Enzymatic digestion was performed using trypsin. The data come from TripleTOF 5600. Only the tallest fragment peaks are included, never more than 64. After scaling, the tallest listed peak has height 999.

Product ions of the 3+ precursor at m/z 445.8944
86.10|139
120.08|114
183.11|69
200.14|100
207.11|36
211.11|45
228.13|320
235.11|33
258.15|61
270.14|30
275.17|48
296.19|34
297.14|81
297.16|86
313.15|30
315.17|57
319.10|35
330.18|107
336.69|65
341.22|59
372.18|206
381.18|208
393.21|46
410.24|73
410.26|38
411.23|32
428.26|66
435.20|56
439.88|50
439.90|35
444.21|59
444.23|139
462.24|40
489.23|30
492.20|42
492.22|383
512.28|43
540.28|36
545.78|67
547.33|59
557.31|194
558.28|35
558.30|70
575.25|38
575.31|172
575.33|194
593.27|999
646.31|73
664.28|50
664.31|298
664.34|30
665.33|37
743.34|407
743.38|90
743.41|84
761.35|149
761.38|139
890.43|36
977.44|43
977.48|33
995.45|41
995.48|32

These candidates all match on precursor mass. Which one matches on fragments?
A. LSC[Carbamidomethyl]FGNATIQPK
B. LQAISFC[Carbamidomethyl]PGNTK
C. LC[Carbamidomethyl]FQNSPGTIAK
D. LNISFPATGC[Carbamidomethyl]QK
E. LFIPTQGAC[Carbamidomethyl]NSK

D
Matched b and y fragment ions: 0 for A, 0 for B, 0 for C, 14 for D and 0 for E.

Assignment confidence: 0.99
Assignments:
* 86.10 = immonium L/I
* 120.08 = immonium F
* 200.14 = a2
* 211.11 = b2-NH3
* 228.13 = b2
* 235.11 = int. SF
* 258.15 = y2-NH3
* 270.14 = int. PAT
* 275.17 = y2
* 297.14 = y5++
* 297.16 = int. NIS-H2O
* 315.17 = int. NIS
* 341.22 = b3
* 372.18 = y7-H2O++
* 381.18 = y7++
* 410.24 = b4-H2O
* 411.23 = b4-NH3
* 428.26 = b4
* 435.20 = y3
* 439.88 = p-H2O+++
* 462.24 = int. NISF
* 489.23 = y9-H2O++
* 492.22 = y4
* 545.78 = y10-H2O++
* 557.31 = b5-H2O
* 575.25 = y5-H2O
* 575.33 = b5
* 593.27 = y5
* 646.31 = y6-H2O
* 664.31 = y6
* 743.34 = y7-H2O
* 743.41 = b7
* 761.35 = y7
* 890.43 = y8-H2O
* 977.44 = y9-H2O
* 995.45 = y9